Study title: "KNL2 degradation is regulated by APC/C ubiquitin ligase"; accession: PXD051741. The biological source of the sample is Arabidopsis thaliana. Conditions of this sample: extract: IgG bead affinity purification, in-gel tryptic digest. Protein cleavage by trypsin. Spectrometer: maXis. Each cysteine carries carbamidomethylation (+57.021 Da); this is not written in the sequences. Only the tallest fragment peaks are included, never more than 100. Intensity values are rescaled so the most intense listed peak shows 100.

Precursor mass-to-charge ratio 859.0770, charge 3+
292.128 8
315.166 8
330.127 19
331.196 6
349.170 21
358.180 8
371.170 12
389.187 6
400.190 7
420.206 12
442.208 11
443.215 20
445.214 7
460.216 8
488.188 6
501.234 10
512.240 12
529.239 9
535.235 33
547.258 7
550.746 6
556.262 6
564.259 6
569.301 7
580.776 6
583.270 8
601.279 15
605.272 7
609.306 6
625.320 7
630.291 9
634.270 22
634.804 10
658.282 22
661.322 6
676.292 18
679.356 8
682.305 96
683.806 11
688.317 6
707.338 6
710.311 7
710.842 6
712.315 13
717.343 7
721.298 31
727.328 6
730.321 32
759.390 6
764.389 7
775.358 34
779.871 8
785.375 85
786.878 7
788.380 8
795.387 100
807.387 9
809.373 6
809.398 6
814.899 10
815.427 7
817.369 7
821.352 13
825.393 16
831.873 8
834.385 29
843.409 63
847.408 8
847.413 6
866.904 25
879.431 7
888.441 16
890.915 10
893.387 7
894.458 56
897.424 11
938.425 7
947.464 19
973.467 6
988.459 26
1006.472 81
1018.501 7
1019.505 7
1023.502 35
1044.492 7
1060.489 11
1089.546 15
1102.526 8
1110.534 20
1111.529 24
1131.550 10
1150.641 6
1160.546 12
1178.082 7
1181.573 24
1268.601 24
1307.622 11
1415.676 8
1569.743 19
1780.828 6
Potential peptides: {"AEELGTEIYPGFSASEVLFDASDK": 0.99}
Mods: none
Molecular formula: C115H171N25O42
Mass error: +3.0 ppm
Matched intensity: 59%
Backbone bonds with an ion: 17 of 23
Observed mass: 2574.209 Da
Identified fragments:
292.128 → int(GFS)
330.127 → b(3)
349.170 → y(3)
389.187 → y(7)-H2O²⁺
420.206 → y(4)
443.215 → b(4)
460.216 → int(PGFSA)
535.235 → y(5)
547.258 → y(10)-NH3²⁺
583.270 → b(6)-H2O
601.279 → b(6)
634.804 → y(12)²⁺
682.305 → y(6)
712.315 → b(7)-H2O
730.321 → b(7)
785.375 → y(15)²⁺
795.387 → y(7)
825.393 → b(8)-H2O
843.409 → b(8)
866.904 → y(16)²⁺
894.458 → y(8)
988.459 → b(9)-H2O
1006.472 → b(9)
1023.502 → y(9)
1110.534 → y(10)
1111.529 → y(10) M+1
1160.546 → b(11)
1181.573 → y(11)
1268.601 → y(12)
1307.622 → b(12)
1415.676 → y(13)
1569.743 → y(15)
1780.828 → b(17)